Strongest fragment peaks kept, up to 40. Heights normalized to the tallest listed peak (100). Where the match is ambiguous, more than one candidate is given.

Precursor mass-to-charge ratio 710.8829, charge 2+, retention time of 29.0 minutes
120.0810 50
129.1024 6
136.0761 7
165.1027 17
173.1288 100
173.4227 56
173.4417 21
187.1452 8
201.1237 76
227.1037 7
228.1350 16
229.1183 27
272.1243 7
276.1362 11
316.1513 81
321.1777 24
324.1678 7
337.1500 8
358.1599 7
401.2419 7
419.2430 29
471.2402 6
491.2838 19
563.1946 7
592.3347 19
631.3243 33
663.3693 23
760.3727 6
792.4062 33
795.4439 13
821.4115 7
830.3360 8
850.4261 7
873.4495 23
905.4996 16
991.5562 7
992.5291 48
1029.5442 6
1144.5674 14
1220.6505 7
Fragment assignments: [(129.1024, "y1-H2O"), (173.1288, "a2"), (201.1237, "b2"), (229.1183, "internal ID"), (316.1513, "b3"), (321.1777, "y3"), (491.2838, "y5"), (592.3347, "y6"), (663.3693, "y7"), (792.4062, "y8"), (905.4996, "y9"), (992.5291, "y10"), (1220.6505, "y12")]
ID: SIDISLEATGLSSK (prob. 99%)
Modifications: none | Calculated mass: 1419.7457 Da | Error: +3.9 ppm | Matched intensity: 55% | Bonds covered: 9 of 13 | Neutral mass: 1419.751 Da | Residues the ladder does not order: S1-I2, G10-L11, S12-K14

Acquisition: Derived from Arabidopsis thaliana. Experimental condition: strain: T87 cell line; material: cultured cells; genotype: stably expressing 3xFLAG-10xHis-NRPE1 and GFP; extract: anti-FLAG affinity purified Pol V complex; medium: JPL3 medium. The digest was prepared with trypsin. MS/MS on Q Exactive, fragmentation by HCD.